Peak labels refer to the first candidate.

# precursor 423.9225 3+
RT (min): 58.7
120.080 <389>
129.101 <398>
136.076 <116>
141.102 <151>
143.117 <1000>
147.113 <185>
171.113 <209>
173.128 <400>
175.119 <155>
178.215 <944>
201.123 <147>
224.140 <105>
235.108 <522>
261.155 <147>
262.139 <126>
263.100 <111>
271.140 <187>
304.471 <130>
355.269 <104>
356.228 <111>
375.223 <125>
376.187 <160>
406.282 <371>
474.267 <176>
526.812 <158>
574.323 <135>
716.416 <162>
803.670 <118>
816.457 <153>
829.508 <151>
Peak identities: y1 +K = 147.11 | y2 +D = 262.14 | y3 +I = 375.22 | y5 +QA = 574.32 | y6 +K[+114.0429] = 816.46 | b2 +GI = 171.11 | y1-H2O = 129.10 | a2 = 143.12
Proposed peptide: GIGILK[+114.0429]QAIDK, near certain, 99%
Modified residues: a diglycine remnant of ubiquitin on K6 | Monoisotopic mass: 1268.7452 Da | Precursor mass error: +0.3 ppm | Intensity explained: 32% | Protein match: COP9 signalosome complex subunit 3 (COPS3, Q9UNS2) | Precursor neutral mass: 1268.746 Da | Order not shown by the fragments: G1-I2, G3-L5, Q7-A8

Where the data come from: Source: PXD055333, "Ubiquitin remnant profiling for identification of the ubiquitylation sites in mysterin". Origin (species): Homo sapiens. Protein cleavage by trypsin. Data were collected with HCD fragmentation on Orbitrap Fusion Lumos.